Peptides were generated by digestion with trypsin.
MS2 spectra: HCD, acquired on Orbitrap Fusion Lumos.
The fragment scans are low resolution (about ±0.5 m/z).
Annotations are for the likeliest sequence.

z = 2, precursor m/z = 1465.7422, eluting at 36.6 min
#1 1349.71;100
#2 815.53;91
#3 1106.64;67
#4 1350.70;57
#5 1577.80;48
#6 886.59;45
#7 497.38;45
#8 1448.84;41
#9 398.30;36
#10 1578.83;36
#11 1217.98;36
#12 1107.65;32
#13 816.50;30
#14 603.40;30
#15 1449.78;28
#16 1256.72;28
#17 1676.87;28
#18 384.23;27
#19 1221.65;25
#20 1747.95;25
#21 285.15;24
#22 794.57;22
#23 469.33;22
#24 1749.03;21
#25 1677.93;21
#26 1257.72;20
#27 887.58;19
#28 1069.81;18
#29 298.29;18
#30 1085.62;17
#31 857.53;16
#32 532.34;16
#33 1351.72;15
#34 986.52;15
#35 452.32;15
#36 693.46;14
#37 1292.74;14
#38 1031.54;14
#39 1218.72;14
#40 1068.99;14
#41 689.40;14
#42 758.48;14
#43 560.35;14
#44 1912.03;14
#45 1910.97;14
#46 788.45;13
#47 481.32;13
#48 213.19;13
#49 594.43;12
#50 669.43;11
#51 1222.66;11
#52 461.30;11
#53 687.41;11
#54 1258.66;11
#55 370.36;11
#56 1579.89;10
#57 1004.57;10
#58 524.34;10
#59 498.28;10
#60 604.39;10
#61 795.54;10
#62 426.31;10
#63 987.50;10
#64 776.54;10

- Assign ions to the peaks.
  532.34 [y6], 603.40 [y7 +A], 815.53 [y9 +PD], 886.59 [y10 +A], 1106.64 [y12 +GY], 1221.65 [y13 +D], 1292.74 [y14 +A], 1349.71 [y15 +G], 1448.84 [y16 +V], 1577.80 [y17 +E], 1676.87 [y18 +V], 1747.95 [y19 +A], 1910.97 [y20 +Y], 1068.99 [y22^2+ +PE], 1217.98 [y25^2+ +PVT], 213.19 [b2 +VI], 426.31 [b5 +VGG], 497.38 [b6 +A], 594.43 [b7 +P], 693.46 [b8 +V], 794.57 [b9 +T], 370.36 [y4-H2O], 1031.54 [y11-H2O], 776.54 [b9-H2O], 398.30 [a5], 469.33 [a6], 498.28 [b6 13C], 604.39 [y7 13C], 795.54 [b9 13C], 816.50 [y9 13C], 887.58 [y10 13C], 1107.65 [y12 13C], 1222.66 [y13 13C], 1350.70 [y15 13C], 1449.78 [y16 13C], 1578.83 [y17 13C], 1677.93 [y18 13C], 1749.03 [y19 13C], 1912.03 [y20 13C]

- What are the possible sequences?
  1. VIVGGAPVTPEYAVEVGADGYAPDAGSAAVK - 0.99

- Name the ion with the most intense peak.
  m/z 1349.71 = y15; the last 15 residues (GADGYAPDAGSAAVK), charge 1+.

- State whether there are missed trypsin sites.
  The peptide contains none.

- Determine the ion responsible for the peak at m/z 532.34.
  The peak at m/z 532.34 is y6: the last 6 residues (GSAAVK), charge 1+.

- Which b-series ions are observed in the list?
  b2, b5, b6, b7, b8 and b9.